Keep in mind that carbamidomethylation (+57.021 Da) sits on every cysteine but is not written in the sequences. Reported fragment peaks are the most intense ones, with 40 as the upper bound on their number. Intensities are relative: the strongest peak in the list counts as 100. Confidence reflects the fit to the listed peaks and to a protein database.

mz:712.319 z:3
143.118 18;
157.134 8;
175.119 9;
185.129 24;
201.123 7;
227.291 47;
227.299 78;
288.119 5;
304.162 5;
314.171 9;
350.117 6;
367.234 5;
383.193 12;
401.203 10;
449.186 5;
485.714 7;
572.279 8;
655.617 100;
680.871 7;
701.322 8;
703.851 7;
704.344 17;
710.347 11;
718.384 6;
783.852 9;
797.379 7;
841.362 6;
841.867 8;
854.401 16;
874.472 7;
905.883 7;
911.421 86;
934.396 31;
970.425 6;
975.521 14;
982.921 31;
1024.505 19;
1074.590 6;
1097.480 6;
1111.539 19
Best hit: GIPGEDGYRGYPGDEGGPGER
Reliability: firm, 99%
Also possible: none close
Modified residues: none
Molecular formula: C90H131N27O34
Calculated monoisotopic mass: 2133.9352 Da
Intensity explained: 36%
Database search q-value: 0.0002
Protein match: Collagen alpha-3(VI) chain (COL6A3, P12111)
Taxon: Homo sapiens
Neutral mass: 2133.935 Da
Residues the ladder does not order: G1-I2, G7-Y11, P12-D14, G16-G19
Peak labels: 655.617 y19+++; 982.921 y19++; 934.396 y18++; 143.118 a2; 783.852 y15++; 175.119 y1; 701.322 y7; 841.867 y16++ 13C; 572.279 y6; 905.883 y17++; 485.714 y10++; 841.362 y16++; 970.425 y10; 304.162 y2
Apparently also in the isolation window: IAESLGGSGYSVER/2 at m/z 712.85, with 185.129 b2; 314.171 b3; 401.203 b4; 710.347 y6; 797.379 y7; 854.401 y8; 911.421 y9; 1024.505 y10; 1111.539 y11

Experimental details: Material from Homo sapiens was analysed. The protease here was trypsin. The measurements used Orbitrap Exploris 480 as the mass spectrometer and HCD for fragmentation.